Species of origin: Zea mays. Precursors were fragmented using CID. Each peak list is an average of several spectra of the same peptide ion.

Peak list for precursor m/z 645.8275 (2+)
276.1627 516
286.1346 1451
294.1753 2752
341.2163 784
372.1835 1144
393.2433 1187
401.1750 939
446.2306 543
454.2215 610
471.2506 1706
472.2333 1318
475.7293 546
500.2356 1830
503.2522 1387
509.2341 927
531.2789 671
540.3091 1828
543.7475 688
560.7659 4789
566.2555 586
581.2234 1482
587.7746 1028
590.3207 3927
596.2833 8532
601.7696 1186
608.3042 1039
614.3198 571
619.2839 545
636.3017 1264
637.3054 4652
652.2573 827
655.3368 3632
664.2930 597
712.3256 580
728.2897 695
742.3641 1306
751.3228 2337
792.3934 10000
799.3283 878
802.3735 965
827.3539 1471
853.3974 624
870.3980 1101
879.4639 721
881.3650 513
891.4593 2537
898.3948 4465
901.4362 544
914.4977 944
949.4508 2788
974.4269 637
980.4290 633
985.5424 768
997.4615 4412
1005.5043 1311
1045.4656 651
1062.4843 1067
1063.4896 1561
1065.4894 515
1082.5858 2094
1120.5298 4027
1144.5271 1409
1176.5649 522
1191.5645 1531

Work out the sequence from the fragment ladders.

The precursor has m/z 645.8275 and charge 2+, which gives a neutral mass of 1289.640 Da.

y ladder as read from the C-terminus, with water plus a proton (19.018) as the base:
y2 294.1753: +275.1575 = tentatively F + K, order unknown
y3 393.2433: +99.0680 = V
y4 540.3091: +147.0658 = F
y5 655.3368: +115.0277 = D
y6 792.3934: +137.0566 = H
y7 891.4593: +99.0659 = V
y8 1005.5043: +114.0450 = N
y9 1120.5298: +115.0255 = D
y10 1191.5645: +71.0347 = A
Gap from the last y ion to MH+: 99.08 = V

b-ion series, N-terminus onward, starting at 1.007 (a proton):
b? 286.1346: +285.1273 = tentatively E + R, order unknown
b? 636.3017: +350.1671 = a gap of unknown composition
b? 751.3228: +115.0211 = D
b? 898.3948: +147.0720 = F
b? 997.4615: +99.0667 = V
b? 1144.5271: +147.0656 = F
Mass difference, last b ion to MH+ minus H2O: 128.11 = K

Record: peptide VADNVHDFVFK, matched; mass 1289.640 Da, calculated.

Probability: 0.99
Peak assignments: y2-H2O (276.1627) | b3 (286.1346) | y2 (294.1753) | y3 (393.2433) | y7++ (446.2306) | y8++ (503.2522) | int. DFVF (509.2341) | y4 (540.3091) | y9++ (560.7659) | y10-NH3++ (587.7746) | y10++ (596.2833) | a6 (608.3042) | b6-NH3 (619.2839) | b6 (636.3017) | precursor-NH3++ (637.3054) | y5 (655.3368) | b7 (751.3228) | y6 (792.3934) | a8 (870.3980) | b8-NH3 (881.3650) | y7 (891.4593) | b8 (898.3948) | b9-NH3 (980.4290) | b9 (997.4615) | y8 (1005.5043) | y9 (1120.5298) | b10 (1144.5271) | y10 (1191.5645)